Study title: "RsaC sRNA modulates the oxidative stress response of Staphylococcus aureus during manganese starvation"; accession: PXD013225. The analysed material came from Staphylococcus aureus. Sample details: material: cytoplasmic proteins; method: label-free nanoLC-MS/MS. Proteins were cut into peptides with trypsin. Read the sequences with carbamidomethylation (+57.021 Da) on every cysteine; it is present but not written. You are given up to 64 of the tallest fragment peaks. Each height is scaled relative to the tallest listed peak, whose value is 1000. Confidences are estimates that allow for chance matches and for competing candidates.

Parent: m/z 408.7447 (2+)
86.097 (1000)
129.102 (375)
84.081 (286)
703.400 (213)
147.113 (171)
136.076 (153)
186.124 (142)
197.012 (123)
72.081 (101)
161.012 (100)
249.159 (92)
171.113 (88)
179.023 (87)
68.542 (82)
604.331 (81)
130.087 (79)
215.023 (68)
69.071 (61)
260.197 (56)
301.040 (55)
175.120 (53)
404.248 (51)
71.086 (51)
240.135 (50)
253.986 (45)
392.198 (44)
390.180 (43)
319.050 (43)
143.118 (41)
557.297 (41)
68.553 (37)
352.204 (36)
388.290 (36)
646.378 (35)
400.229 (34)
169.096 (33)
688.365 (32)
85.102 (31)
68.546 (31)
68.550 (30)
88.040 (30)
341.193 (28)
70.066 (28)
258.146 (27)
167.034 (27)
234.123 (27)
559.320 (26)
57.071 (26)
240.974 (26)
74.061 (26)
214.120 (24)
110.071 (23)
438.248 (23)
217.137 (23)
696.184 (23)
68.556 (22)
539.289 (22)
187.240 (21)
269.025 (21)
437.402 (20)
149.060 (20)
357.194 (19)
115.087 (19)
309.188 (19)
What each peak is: {"imm K-NH3": 84.081, "imm L/I": 86.097, "y1-H2O": 129.102, "y1-NH3": 130.087, "a2": 143.118, "y1": 147.113, "b2": 171.113, "y2": 260.197, "y6++": 352.204, "y3": 388.290, "precursor-NH3++": 400.229, "b5": 557.297, "y5": 646.378, "y6": 703.400}
Shortlist:
1) IGEEKLK, 0.95
Monoisotopic mass: 815.4753 Da
Share of listed intensity explained: 52%
Observed mass: 815.475 Da
Order not fixed by the main ion series: none